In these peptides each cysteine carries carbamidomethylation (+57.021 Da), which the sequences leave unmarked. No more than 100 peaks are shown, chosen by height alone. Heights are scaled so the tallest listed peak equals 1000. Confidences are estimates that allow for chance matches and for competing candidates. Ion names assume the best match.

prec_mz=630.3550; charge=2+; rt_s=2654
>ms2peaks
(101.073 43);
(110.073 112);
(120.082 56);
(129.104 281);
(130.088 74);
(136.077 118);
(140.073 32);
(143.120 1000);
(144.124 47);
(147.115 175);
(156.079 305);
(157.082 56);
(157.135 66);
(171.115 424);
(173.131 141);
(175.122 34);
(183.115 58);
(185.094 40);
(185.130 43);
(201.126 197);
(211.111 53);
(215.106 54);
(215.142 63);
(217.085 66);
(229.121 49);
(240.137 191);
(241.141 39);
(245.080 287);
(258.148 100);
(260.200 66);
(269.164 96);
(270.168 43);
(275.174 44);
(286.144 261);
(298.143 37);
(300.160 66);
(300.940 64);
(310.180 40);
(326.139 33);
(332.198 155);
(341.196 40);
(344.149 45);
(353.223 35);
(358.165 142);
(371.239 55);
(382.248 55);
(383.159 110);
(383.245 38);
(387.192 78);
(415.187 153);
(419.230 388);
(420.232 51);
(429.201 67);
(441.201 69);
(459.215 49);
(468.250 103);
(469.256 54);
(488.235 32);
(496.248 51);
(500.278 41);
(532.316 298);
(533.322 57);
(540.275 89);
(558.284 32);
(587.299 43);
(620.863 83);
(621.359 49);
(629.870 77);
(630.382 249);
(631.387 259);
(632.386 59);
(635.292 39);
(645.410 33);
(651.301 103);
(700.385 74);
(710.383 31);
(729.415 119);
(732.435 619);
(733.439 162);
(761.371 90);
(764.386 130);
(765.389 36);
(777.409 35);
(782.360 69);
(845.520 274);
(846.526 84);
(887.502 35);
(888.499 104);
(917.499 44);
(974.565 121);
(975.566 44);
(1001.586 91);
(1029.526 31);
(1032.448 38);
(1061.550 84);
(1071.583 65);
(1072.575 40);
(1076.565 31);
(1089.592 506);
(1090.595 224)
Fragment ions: 147.115 y1; 275.174 y2; 332.198 y3; 419.230 y4; 532.316 y5; 732.435 y7; 845.520 y8; 974.565 y9; 1089.592 y10; 171.115 b2; 286.144 b3; 415.187 b4; 129.104 y1-H2O; 130.088 y1-NH3; 1071.583 y10-H2O; 710.383 b7-H2O; 143.120 a2; 258.148 a3; 387.192 a4; 173.131 int TV-CO; 183.115 int TV-H2O; 201.126 int TV; 215.106 int VD; 215.142 int LT; 217.085 int DE-CO; 245.080 int DE; 326.139 int VDE-H2O; 344.149 int VDE; 358.165 int DEL; 459.215 int DELT; 101.073 immonium Q; 144.124 a2+i; 420.232 y4+i; 533.322 y5+i; 733.439 y7+i; 846.526 y8+i; 975.566 y9+i; 1090.595 y10+i
Candidate: AVDELTVISGQK (prob. 99%)
Intensity explained: 60%; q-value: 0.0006

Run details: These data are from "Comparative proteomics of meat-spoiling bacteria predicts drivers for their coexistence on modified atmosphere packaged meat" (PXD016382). The sample: material: bacterial cells; medium: meat simulation medium; time: exponential growth phase. Proteolysis was carried out with trypsin. Peptides were fragmented with HCD and the spectra were recorded on Q Exactive HF-X.